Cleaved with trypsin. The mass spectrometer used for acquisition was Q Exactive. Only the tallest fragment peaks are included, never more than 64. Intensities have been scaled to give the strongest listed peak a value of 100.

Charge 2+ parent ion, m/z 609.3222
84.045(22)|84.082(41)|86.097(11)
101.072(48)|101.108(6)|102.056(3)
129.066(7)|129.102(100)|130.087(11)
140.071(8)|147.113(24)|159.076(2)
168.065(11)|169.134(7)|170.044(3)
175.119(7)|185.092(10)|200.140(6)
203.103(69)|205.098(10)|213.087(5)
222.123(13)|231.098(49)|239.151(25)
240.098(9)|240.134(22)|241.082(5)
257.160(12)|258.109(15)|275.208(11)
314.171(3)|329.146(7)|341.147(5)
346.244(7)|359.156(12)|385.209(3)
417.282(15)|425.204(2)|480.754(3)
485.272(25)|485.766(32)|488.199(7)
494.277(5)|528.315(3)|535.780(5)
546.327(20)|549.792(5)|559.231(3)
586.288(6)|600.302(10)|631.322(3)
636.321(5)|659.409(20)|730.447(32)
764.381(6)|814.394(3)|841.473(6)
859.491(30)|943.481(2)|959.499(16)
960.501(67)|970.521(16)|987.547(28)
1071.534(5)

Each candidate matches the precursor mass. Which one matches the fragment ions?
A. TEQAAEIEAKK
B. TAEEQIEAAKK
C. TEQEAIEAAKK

It's C: TEQEAIEAAKK. Per candidate, the matched b and y ions number 9 for A, 8 for B and 15 for C.

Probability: 0.99
Matched peaks:
147.113 y1 +K
275.208 y2 +K
346.244 y3 +A
417.282 y4 +A
546.327 y5 +E
659.409 y6 +I
730.447 y7 +A
859.491 y8 +E
987.547 y9 +Q
494.277 y9(2+)
231.098 b2 +TE
359.156 b3 +Q
488.199 b4 +E
559.231 b5 +A
1071.534 b10
129.102 y1-18
130.087 y1-17
528.315 y5-18
841.473 y8-18
970.521 y9-17
485.272 y9-18(2+)
485.766 y9-17(2+)
549.792 y10-18(2+)
213.087 b2-18
341.147 b3-18
203.103 a2
200.140 int AK
240.098 int EQ-18
258.109 int EQ
314.171 int EAI
329.146 int QEA
385.209 int AIEA
84.045 imm(E-18)
84.082 imm(K-17)
86.097 imm(L/I)
101.072 imm(Q)
101.108 imm(K)
102.056 imm(E)